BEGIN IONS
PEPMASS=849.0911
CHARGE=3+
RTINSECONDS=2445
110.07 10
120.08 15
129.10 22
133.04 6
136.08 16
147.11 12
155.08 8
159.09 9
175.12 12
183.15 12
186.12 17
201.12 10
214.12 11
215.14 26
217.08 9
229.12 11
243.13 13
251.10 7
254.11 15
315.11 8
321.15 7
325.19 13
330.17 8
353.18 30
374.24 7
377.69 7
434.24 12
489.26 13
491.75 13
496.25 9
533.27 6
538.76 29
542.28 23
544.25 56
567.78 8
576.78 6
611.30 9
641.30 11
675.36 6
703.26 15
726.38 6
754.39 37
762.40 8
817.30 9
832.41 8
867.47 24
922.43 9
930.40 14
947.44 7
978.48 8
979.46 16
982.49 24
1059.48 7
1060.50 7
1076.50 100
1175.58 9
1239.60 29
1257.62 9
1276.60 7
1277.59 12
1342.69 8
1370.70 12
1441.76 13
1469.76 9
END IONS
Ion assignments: y(1) (147.11), y(3) (374.24), y(4) (489.26), y(6) (675.36), y(7) (762.40), y(8) (922.43), y(9) (979.46), y(10) (1076.50), y(10)++ (538.76), y(11) (1175.58), b(5) (544.25), b(6) (641.30), b(6)++ (321.15), b(7) (754.39), b(7)++ (377.69), b(8) (867.47), b(8)++ (434.24), b(9) (982.49), b(9)++ (491.75), b(10)++ (542.28), b(12) (1257.62), b(13) (1370.70), b(14) (1469.76), y(1)-H2O (129.10), y(10)-NH3 (1059.48), b(10)-H2O++ (533.27), b(11)-H2O++ (576.78), b(12)-H2O (1239.60), b(14)-H2O++ (726.38), a(13) (1342.69), a(14) (1441.76), internal-PG (155.08), internal-SL (201.12), internal-DT (217.08), internal-LD (229.12), internal-PGC[Carbamidomethyl] (315.11), internal-LDT (330.17), imm. C(cam) (133.04)
Interpretation: ARNSDPILDTSSLVPGC[Carbamidomethyl]SSVDNIK
Conf.: high, 99%
Theoretical neutral mass: 2544.2490 Da; Intensity explained: 66%; Measured neutral mass: 2544.251 Da

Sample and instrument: The sample: run type: standard. Peptides were fragmented with HCD. The sample consists of synthetic peptides.